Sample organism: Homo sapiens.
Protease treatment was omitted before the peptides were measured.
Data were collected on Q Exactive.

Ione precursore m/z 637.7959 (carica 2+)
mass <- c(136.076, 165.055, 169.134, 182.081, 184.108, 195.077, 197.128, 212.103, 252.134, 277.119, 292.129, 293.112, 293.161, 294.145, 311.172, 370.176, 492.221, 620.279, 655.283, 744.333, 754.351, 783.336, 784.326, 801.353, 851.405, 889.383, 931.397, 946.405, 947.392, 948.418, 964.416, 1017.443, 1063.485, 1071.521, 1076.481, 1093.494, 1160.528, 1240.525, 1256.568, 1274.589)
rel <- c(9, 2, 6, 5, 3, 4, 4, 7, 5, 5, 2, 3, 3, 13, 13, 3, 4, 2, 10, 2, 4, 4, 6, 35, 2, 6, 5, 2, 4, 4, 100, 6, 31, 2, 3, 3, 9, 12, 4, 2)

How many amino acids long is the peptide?
Peptide length = 10 residues.

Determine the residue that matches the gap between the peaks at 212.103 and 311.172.
Spacing 99.069 -> valine (V), residue mass 99.068.

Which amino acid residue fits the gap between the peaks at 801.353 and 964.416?
With a residue mass of 163.063, tyrosine (Y) matches the gap of 163.063.

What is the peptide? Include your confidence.
#1 NPVYGRYDQY	near certain, 99%

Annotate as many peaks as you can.
182.081 y1+, 744.333 y5+, 801.353 y6+, 964.416 y7+, 1063.485 y8+, 1160.528 y9+, 212.103 b2+, 311.172 b3+, 292.129 y2-H2O+, 293.112 y2-NH3+, 783.336 y6-H2O+, 784.326 y6-NH3+, 946.405 y7-H2O+, 947.392 y7-NH3+, 195.077 b2-NH3+, 293.161 b3-H2O+, 294.145 b3-NH3+, 948.418 b8-NH3+, 1076.481 b9-NH3+, 184.108 a2+, 1274.589 p+, 169.134 int. PV-CO, 197.128 int. PV, 492.221 int. GRYD, 136.076 immonium Y

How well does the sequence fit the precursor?
The calculated value is m/z 637.7937, and the resulting error is +3.5 ppm.

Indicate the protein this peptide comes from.
DNA replication licensing factor MCM3 (MCM3, P25205), residues 453 to 462.